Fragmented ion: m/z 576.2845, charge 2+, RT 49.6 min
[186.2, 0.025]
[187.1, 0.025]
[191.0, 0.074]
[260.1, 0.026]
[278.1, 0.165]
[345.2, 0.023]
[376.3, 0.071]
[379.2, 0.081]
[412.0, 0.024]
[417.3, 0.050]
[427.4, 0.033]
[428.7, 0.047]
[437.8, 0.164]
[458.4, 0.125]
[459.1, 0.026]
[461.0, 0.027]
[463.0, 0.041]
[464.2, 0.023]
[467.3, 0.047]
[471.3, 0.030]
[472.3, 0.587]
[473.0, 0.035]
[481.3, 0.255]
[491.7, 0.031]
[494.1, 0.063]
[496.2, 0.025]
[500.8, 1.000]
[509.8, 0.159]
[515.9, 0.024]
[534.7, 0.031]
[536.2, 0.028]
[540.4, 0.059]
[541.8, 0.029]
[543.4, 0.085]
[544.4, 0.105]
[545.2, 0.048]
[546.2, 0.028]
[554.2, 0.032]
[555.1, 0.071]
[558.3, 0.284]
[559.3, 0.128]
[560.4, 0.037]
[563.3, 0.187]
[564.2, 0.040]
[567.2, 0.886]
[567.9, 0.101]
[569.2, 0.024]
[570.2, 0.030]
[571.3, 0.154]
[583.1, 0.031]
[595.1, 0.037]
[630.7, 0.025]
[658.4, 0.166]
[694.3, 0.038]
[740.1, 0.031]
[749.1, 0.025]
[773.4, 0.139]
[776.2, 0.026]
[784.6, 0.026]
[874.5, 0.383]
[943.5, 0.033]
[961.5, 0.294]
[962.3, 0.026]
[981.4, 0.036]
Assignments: 567.2 -> parent-H2O++, 874.5 -> b6, 961.5 -> b7, 658.4 -> b4, 278.1 -> y3, 571.3 -> b3, 773.4 -> b5, 458.4 -> b2, 543.4 -> a3, 379.2 -> y4, 191.0 -> y2, 694.3 -> y7, 943.5 -> b7-H2O, 260.1 -> y3-H2O, 345.2 -> b1
ID: [+229.1629]-DIISDTSGD - 99%
Modifications: a TMT 6/10/11-plex tag on the N-terminus | Chemical formula: C44[13C]4H79N10[15N]O21 | Theoretical neutral mass: 1150.5557 Da | Explained intensity: 38% | Backbone bonds with an ion: 7 of 8 | Measured neutral mass: 1150.554 Da | Peptide ends: one end was not made by the enzyme

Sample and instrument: The origin of the sample is Homo sapiens. Recorded for this sample: fraction: 5. For digestion, trypsin was used. These are CID spectra acquired on Orbitrap Fusion Lumos. Fragment m/z values are accurate only to about 0.5.